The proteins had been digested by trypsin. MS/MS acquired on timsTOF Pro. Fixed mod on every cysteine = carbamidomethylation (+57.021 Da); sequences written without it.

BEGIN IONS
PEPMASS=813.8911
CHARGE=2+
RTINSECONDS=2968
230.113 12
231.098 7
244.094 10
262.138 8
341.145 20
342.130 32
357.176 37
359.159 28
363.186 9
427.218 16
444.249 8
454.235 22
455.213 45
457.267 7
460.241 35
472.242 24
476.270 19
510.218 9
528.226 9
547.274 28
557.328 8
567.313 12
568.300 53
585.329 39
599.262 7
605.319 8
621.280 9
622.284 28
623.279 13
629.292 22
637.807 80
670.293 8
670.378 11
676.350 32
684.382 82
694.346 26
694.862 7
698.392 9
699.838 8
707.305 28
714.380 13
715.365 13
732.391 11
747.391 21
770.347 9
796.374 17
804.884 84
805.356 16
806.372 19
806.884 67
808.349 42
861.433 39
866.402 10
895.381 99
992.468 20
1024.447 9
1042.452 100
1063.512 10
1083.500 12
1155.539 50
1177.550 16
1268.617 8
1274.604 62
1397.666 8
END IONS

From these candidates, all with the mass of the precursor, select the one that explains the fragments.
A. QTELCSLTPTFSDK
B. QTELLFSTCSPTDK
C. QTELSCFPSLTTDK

B fits best.

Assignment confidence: almost certain
Fragment matches: 230.113 (b2) | 231.098 (internal-TE) | 262.138 (y2) | 341.145 (b3-H2O) | 342.130 (b3-NH3) | 359.159 (b3) | 363.186 (y3) | 444.249 (a4) | 454.235 (b4-H2O) | 455.213 (b4-NH3) | 457.267 (internal-TELL) | 460.241 (y4) | 472.242 (b4) | 547.274 (y5) | 557.328 (a5) | 567.313 (b5-H2O) | 568.300 (b5-NH3) | 585.329 (b5) | 707.305 (y6) | 714.380 (b6-H2O) | 715.365 (b6-NH3) | 732.391 (b6) | 804.884 (precursor-H2O++) | 808.349 (y7) | 895.381 (y8) | 1024.447 (y9-H2O) | 1042.452 (y9) | 1155.539 (y10) | 1268.617 (y11) | 1397.666 (y12)